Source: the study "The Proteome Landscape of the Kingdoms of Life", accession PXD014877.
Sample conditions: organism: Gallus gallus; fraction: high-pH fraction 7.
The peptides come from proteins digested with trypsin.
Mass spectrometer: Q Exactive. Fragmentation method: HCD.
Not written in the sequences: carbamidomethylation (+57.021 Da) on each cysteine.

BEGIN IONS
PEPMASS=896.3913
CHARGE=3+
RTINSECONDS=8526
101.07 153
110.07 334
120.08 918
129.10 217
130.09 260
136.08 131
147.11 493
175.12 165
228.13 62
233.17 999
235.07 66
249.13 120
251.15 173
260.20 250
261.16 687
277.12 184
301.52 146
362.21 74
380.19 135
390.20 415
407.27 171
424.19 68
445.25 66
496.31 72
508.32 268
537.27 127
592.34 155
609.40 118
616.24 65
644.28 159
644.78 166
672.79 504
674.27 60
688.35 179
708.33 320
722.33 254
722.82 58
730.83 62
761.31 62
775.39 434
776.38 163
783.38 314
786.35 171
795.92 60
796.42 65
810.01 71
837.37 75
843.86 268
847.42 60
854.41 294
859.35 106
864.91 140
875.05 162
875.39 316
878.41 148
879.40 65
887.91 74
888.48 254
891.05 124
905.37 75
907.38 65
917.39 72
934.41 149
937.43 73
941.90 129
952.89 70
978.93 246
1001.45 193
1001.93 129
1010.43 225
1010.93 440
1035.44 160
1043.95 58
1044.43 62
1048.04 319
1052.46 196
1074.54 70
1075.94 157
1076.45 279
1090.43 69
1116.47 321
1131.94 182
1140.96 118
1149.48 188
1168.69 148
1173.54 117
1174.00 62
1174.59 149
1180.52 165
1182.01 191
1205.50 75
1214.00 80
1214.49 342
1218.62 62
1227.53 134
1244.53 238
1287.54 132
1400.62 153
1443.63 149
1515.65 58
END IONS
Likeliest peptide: LFEFMHETHDGVQDM[Oxidation]ACDTFIK - firm, 99%
Modified residues: oxidation on M15
Theoretical neutral mass: 2686.1502 Da
Intensity explained: 69%
Backbone bonds with an ion: 18 of 21
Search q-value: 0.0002
Residues whose order the peaks leave open: L1-F2, T8-H9, C17-D18
Matched peaks:
- 101.07: imm(Q)
- 110.07: imm(H)
- 120.08: imm(F)
- 129.10: y1-H2O+
- 130.09: y1-NH3+
- 147.11: y1+
- 228.13: int(VQ)
- 233.17: a2+
- 249.13: int(TF)
- 260.20: y2+
- 261.16: b2+
- 277.12: int(FE)
- 362.21: a3+
- 390.20: b3+
- 407.27: y3+
- 424.19: int(FEF)
- 508.32: y4+
- 537.27: b4+
- 644.28: b10++
- 644.78: b10++ isotope
- 672.79: b11++
- 722.33: b12++
- 783.38: y6+
- 786.35: b13++
- 837.37: y7-NH3+
- 843.86: b14++
- 854.41: y7+
- 875.05: parent-CH4SO+++
- 875.39: parent-CH4SO+++ isotope
- 917.39: b15++
- 934.41: b7+
- 941.90: y16++
- 952.89: b16++
- 1001.45: y8+
- 1001.93: y17-NH3++
- 1010.43: y17++
- 1010.93: y17++ isotope
- 1043.95: y18-CH4SO++
- 1075.94: y18++
- 1076.45: y18++ isotope
- 1090.43: b18++
- 1116.47: y9+
- 1131.94: b19-H2O++
- 1140.96: b19++
- 1149.48: y19++
- 1180.52: y10-CH4SO+
- 1182.01: y20-CH4SO++
- 1205.50: b20-H2O++
- 1214.00: y20++
- 1214.49: b20++
- 1244.53: y10+
- 1287.54: b10+
- 1400.62: y12+
- 1443.63: b12+
- 1515.65: y13+